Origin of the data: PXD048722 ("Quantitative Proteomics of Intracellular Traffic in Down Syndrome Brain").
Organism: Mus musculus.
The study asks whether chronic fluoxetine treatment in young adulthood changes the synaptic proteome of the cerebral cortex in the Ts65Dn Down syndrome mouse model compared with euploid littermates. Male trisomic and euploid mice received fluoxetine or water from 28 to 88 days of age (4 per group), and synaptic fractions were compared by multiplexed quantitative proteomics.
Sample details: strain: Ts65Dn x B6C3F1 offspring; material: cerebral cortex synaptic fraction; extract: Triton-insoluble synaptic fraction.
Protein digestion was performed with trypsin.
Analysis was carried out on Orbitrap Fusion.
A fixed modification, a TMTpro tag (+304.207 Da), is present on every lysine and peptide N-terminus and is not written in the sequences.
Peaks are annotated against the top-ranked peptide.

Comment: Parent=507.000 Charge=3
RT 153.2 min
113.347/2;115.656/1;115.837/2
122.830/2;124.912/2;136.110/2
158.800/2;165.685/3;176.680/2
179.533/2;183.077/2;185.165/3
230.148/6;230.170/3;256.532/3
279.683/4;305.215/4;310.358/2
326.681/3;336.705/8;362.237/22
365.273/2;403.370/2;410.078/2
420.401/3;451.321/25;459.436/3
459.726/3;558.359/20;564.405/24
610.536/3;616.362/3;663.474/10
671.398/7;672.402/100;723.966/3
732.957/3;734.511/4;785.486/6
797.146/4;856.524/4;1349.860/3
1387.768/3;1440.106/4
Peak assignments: [(305.215, "intact tag"), (362.237, "b1+"), (451.321, "y1+"), (558.359, "b3+"), (564.405, "y2+"), (663.474, "y3+"), (672.402, "b4+"), (734.511, "y4+"), (785.486, "b5+"), (856.524, "b6+")]
Best hit: GPVNLAVLK
Confidence: secure
Could also be: none close
Modifications: only the fixed ones
Elemental formula: C58[13C]14H125N13[15N]4O17
Cleavages seen: 7 of 8
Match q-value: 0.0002
Source protein: Glutamate receptor 1 (Gria1, P23818)
Protein positions: 758-766
Observed mass: 1517.978 Da